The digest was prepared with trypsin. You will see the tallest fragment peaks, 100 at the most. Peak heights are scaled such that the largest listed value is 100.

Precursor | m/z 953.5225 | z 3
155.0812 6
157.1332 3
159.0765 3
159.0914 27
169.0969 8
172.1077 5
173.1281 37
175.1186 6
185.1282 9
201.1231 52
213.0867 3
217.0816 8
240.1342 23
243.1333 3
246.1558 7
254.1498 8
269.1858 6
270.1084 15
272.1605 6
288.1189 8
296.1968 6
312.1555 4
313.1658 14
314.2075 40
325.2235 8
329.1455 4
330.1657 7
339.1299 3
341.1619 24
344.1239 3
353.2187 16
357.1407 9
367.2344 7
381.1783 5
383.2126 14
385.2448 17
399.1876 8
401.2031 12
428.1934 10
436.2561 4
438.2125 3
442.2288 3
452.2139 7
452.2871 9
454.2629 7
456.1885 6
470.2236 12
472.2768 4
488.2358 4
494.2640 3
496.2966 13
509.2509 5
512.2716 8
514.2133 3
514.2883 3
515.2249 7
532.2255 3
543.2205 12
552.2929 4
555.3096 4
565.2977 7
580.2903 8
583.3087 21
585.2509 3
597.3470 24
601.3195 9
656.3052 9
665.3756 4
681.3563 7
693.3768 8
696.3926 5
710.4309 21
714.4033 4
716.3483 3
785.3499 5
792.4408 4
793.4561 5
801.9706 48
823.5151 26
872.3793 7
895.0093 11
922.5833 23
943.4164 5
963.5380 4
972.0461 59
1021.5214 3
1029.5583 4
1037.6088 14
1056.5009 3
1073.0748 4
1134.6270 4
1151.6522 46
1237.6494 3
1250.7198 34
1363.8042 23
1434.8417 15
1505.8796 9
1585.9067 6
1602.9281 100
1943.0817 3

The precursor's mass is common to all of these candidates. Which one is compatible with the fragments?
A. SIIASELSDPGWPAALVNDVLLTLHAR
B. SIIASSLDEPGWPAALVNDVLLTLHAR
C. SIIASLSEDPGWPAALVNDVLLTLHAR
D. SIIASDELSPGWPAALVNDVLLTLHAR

The answer is A, SIIASELSDPGWPAALVNDVLLTLHAR. Matching the b and y ions to the spectrum gives 28 for A, 24 for B, 25 for C and 25 for D.

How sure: very high
Labelled peaks: 155.08 is int PG; 157.13 is int IA-CO; 159.08 is int AS; 159.09 is imm. W; 169.10 is int PA; 173.13 is a2; 175.12 is y1; 185.13 is int IA; 201.12 is b2; 213.09 is int DP; 217.08 is int SE; 240.13 is int PAA; 243.13 is int EL; 246.16 is y2; 254.15 is int IAS-H2O; 270.11 is int DPG; 272.16 is int IAS; 288.12 is int ASE; 296.20 is b3-H2O; 312.16 is int SEL-H2O; 314.21 is b3; 329.15 is int VND; 330.17 is int SEL; 341.16 is int PGW; 353.22 is int PAAL; 357.14 is int SDPG; 367.23 is b4-H2O; 383.21 is y3; 385.24 is b4; 401.20 is int IASE; 438.21 is int PGWP; 442.23 is int LVND; 452.29 is int PAALV; 454.26 is b5-H2O; 456.19 is int DPGW; 472.28 is b5; 496.30 is y4; 509.25 is int PGWPA; 580.29 is int PGWPAA; 583.31 is b6-H2O; 597.35 is y5; 601.32 is b6; 696.39 is b7-H2O; 710.43 is y6; 714.40 is b7; 793.46 is y15-NH3(2+); 801.97 is y15(2+); 823.52 is y7; 895.01 is y16(2+); 922.58 is y8; 963.54 is y18-NH3(2+); 972.05 is y18(2+); 1029.56 is y19(2+); 1037.61 is y9; 1073.07 is y20(2+); 1134.63 is y10-NH3; 1151.65 is y10; 1237.65 is y23(2+); 1250.72 is y11; 1363.80 is y12; 1434.84 is y13; 1505.88 is y14; 1585.91 is y15-NH3; 1602.93 is y15; 1943.08 is y18